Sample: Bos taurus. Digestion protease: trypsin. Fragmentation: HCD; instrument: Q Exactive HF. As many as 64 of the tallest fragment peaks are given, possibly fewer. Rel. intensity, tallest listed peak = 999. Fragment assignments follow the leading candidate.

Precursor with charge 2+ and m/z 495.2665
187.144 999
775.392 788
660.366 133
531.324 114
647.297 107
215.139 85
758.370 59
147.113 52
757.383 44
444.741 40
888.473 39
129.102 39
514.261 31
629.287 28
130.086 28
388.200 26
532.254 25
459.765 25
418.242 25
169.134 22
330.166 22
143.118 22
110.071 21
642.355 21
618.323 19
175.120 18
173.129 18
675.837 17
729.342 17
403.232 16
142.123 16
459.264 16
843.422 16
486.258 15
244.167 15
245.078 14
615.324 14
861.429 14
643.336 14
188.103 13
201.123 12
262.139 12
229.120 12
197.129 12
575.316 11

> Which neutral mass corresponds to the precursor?
It comes to 988.518 Da, via (m/z − 1.00728) × 2.

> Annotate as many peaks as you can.
129.102 (y1-H2O), 130.086 (y1-NH3), 147.113 (y1), 187.144 (a2), 197.129 (b2-H2O), 201.123 (int ID-CO), 215.139 (b2), 229.120 (int ID), 245.078 (int DE), 262.139 (y2), 330.166 (b3), 388.200 (y6 2+), 418.242 (y3), 444.741 (y7 2+), 486.258 (precursor-H2O 2+), 514.261 (int DELR), 531.324 (y4), 642.355 (y5-H2O), 643.336 (y5-NH3), 660.366 (y5), 757.383 (y6-H2O), 758.370 (y6-NH3), 775.392 (y6), 843.422 (b7), 888.473 (y7)

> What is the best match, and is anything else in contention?
TIDELRDK
ID confidence: 99%

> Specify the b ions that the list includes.
b2, b3 and b7.

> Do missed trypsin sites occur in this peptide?
Missed after R6; count 1.